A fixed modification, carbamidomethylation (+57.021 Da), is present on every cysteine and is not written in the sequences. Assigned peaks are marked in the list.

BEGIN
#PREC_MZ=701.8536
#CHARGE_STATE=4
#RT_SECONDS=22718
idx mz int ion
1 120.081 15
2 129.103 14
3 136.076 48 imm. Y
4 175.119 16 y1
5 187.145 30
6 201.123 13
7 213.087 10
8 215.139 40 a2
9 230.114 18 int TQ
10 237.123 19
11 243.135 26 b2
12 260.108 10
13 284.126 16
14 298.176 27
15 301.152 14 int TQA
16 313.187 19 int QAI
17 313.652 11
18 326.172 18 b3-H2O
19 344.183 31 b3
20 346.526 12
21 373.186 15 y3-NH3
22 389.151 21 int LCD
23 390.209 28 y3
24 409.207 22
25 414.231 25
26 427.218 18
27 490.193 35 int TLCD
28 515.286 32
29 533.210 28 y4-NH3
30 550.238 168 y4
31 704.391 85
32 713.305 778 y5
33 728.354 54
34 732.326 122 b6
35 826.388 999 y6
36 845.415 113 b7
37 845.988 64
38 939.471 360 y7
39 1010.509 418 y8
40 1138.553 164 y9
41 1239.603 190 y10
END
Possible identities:
* LETLCDLYETLTITQAIIYCNTR (99%)
Mods: only the fixed ones; Calculated mass: 2803.3772 Da; Precursor mass error: +2.9 ppm; Explained intensity: 88%; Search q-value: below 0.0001; Protein: RNA helicase (BN1205_001330, A0A0F7VFL4); Residues: 266-288; Protein's organism: Toxoplasma gondii; Precursor neutral mass: 2803.385 Da; Residues the ladder does not order: L1-E2, L4-D6, Y8-I13, N21-T22

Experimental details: The study's record names Homo sapiens and Toxoplasma gondii RH. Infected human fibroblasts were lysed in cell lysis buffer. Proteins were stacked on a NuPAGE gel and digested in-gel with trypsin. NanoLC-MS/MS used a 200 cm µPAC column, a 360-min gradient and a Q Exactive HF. The peptides result from digestion with trypsin. Run on Q Exactive HF.